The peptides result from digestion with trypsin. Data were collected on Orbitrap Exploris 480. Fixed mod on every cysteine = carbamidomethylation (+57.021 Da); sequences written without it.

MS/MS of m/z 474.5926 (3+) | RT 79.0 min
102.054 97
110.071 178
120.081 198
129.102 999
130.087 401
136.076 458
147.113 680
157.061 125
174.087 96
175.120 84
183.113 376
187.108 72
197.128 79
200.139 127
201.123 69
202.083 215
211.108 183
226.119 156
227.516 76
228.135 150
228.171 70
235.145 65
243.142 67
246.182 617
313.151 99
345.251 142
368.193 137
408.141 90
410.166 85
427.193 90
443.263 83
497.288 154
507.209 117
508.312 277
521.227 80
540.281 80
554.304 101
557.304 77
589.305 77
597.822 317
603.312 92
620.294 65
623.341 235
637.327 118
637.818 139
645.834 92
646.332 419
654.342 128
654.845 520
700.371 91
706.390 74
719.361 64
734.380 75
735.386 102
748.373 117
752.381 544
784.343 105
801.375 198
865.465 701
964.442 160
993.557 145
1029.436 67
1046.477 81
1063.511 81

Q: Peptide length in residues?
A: Number of residues: 12.

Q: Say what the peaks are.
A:
* 102.05 = E immonium
* 129.10 = y1-H2O
* 130.09 = y1-NH3
* 136.08 = Y immonium
* 147.11 = y1
* 174.09 = int NS-CO
* 200.14 = a2
* 202.08 = int NS
* 211.11 = b2-NH3
* 228.14 = b2
* 228.17 = y2-H2O
* 246.18 = y2
* 345.25 = y3
* 408.14 = int EDY
* 443.26 = int SNKL
* 497.29 = y8 2+
* 507.21 = int EDYV
* 508.31 = y4
* 521.23 = int LEDY
* 540.28 = b5-NH3
* 554.30 = y9 2+
* 557.30 = b5
* 589.31 = y10-NH3 2+
* 597.82 = y10 2+
* 623.34 = y5
* 645.83 = y11-H2O 2+
* 646.33 = y11-NH3 2+
* 654.85 = y11 2+
* 734.38 = y6-H2O
* 752.38 = y6
* 865.47 = y7
* 993.56 = y8

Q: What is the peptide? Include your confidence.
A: LNSNKLEDYVVK (99%)

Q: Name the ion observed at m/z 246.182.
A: Assignment for m/z 246.182: y2, i.e. the last 2 residues (VK), charge 1+.